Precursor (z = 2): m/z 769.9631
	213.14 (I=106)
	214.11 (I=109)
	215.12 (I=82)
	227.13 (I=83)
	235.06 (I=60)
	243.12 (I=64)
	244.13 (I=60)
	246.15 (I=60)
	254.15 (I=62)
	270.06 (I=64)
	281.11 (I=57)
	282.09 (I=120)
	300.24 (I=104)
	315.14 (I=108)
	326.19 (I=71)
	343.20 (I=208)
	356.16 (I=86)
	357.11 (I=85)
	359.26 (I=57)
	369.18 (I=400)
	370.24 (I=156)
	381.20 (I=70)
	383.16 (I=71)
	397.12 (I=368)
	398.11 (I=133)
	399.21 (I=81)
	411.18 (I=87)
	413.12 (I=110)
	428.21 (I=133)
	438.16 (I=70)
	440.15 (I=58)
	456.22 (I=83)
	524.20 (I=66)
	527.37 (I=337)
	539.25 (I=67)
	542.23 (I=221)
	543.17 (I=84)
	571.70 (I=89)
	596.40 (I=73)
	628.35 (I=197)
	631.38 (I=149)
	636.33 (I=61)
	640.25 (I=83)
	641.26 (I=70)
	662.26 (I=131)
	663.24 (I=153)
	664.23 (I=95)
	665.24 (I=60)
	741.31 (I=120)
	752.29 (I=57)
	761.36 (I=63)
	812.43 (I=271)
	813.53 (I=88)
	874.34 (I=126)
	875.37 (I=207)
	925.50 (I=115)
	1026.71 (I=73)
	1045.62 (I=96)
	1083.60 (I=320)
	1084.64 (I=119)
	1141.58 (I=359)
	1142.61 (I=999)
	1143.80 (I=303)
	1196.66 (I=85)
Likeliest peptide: GVGEIGTIAITPAIVK
P(correct): 0.99
Mods: none
Mass error: +2.4 ppm
Explained intensity: 33%
Cleavages seen: 10 of 15
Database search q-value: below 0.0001
From protein: Probable xanthine dehydrogenase subunit D (pucD, O32144)
Protein's organism: Bacillus subtilis
Order not fixed by the main ion series: G1-G3, A9-I10, P12-A13, V15-K16
Interpreted peaks:
	213.14 (I=106) unknown
	214.11 (I=109) b3
	215.12 (I=82) unknown
	227.13 (I=83) unknown
	235.06 (I=60) unknown
	243.12 (I=64) unknown
	244.13 (I=60) unknown
	246.15 (I=60) y2
	254.15 (I=62) unknown
	270.06 (I=64) unknown
	281.11 (I=57) unknown
	282.09 (I=120) unknown
	300.24 (I=104) unknown
	315.14 (I=108) a4
	326.19 (I=71) unknown
	343.20 (I=208) b4
	356.16 (I=86) unknown
	357.11 (I=85) unknown
	359.26 (I=57) y3
	369.18 (I=400) unknown
	370.24 (I=156) unknown
	381.20 (I=70) unknown
	383.16 (I=71) unknown
	397.12 (I=368) unknown
	398.11 (I=133) unknown
	399.21 (I=81) unknown
	411.18 (I=87) unknown
	413.12 (I=110) y4-NH3
	428.21 (I=133) a5
	438.16 (I=70) b5-H2O
	440.15 (I=58) unknown
	456.22 (I=83) b5
	524.20 (I=66) unknown
	527.37 (I=337) y5
	539.25 (I=67) unknown
	542.23 (I=221) y11++
	543.17 (I=84) unknown
	571.70 (I=89) unknown
	596.40 (I=73) unknown
	628.35 (I=197) y6
	631.38 (I=149) unknown
	636.33 (I=61) unknown
	640.25 (I=83) unknown
	641.26 (I=70) unknown
	662.26 (I=131) unknown
	663.24 (I=153) unknown
	664.23 (I=95) unknown
	665.24 (I=60) unknown
	741.31 (I=120) y7 or y15++
	752.29 (I=57) unknown
	761.36 (I=63) unknown
	812.43 (I=271) y8
	813.53 (I=88) y8 M+1
	874.34 (I=126) unknown
	875.37 (I=207) unknown
	925.50 (I=115) y9
	1026.71 (I=73) y10
	1045.62 (I=96) unknown
	1083.60 (I=320) y11
	1084.64 (I=119) y11 M+1
	1141.58 (I=359) unknown
	1142.61 (I=999) unknown
	1143.80 (I=303) unknown
	1196.66 (I=85) y12

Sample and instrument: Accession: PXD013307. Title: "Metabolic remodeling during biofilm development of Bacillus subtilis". The sample derives from Bacillus subtilis subsp. subtilis NCIB 3610 = ATCC 6051 = DSM 10. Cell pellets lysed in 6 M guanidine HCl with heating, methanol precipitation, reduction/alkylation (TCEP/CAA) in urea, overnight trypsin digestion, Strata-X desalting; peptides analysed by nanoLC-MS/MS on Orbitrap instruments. Protease for the digest: trypsin. Fragmentation method: HCD. Low-resolution MS/MS; allow 0.5 m/z on fragment masses.